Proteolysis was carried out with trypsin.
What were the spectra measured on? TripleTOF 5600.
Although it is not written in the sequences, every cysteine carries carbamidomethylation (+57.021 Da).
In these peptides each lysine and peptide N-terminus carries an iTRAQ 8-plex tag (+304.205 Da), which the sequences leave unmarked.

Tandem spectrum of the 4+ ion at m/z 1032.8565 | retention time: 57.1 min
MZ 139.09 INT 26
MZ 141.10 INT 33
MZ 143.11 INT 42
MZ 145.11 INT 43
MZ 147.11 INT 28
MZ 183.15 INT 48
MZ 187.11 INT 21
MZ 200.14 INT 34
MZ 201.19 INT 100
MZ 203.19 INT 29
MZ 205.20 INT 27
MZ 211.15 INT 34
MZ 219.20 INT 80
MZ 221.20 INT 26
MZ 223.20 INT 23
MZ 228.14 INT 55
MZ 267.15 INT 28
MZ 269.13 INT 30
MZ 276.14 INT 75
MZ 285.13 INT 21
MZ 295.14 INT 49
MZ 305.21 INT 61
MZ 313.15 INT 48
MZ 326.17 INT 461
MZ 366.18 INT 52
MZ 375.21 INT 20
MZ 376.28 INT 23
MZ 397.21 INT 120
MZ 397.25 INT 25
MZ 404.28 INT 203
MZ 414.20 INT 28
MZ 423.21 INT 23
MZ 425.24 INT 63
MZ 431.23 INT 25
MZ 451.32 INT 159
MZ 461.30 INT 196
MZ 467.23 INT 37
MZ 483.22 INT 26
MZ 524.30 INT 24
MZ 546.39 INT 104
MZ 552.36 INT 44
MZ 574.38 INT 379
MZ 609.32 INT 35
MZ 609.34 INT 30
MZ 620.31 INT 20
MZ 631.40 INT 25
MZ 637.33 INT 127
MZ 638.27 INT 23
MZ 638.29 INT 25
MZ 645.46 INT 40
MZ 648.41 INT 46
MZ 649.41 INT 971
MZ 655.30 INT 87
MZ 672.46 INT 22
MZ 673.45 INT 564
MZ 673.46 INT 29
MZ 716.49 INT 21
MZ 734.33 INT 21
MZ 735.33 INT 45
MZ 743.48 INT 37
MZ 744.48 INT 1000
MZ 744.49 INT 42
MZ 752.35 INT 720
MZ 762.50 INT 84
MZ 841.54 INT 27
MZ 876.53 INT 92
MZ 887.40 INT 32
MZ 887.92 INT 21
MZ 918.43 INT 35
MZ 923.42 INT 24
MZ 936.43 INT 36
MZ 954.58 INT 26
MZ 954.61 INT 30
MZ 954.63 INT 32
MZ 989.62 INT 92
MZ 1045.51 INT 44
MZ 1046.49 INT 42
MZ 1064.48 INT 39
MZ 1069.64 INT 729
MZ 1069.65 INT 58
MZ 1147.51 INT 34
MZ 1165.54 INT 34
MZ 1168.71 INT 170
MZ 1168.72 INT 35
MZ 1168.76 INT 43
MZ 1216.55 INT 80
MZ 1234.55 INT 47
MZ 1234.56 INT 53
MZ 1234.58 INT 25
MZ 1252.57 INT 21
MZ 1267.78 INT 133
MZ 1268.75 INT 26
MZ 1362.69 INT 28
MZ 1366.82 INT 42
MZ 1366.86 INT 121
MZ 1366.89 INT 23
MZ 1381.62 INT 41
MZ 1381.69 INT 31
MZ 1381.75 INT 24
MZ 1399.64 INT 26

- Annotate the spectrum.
  451.32 y1 | 552.36 y2 | 649.41 y3 | 762.50 y4 | 876.53 y5 | 989.62 y6 | 1381.75 y23²⁺ | 404.28 b1 | 461.30 b2 | 574.38 b3 | 673.46 b4 | 744.49 b5 | 841.54 b6 | 954.63 b7 | 1069.65 b8 | 1168.72 b9 | 1267.78 b10 | 1366.86 b11 | 631.40 y3-H2O | 376.28 a1 | 546.39 a3 | 645.46 a4 | 716.49 a5 | 467.23 int PPGNT | 483.22 int TSFF | 305.21 cleaved tag

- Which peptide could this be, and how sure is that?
  VGLVAPIDVVVPPGNTGLDPSQTSFFQVLNIPTK - very high

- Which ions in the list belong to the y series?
  y1, y2, y3, y4, y5, y6 and y23.

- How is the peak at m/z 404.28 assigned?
  The peak at m/z 404.28 is assigned to b1, which represents the first residue (V), charge 1+.

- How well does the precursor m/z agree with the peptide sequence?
  The mass error is +20.3 ppm, as the calculated m/z is 1032.8356.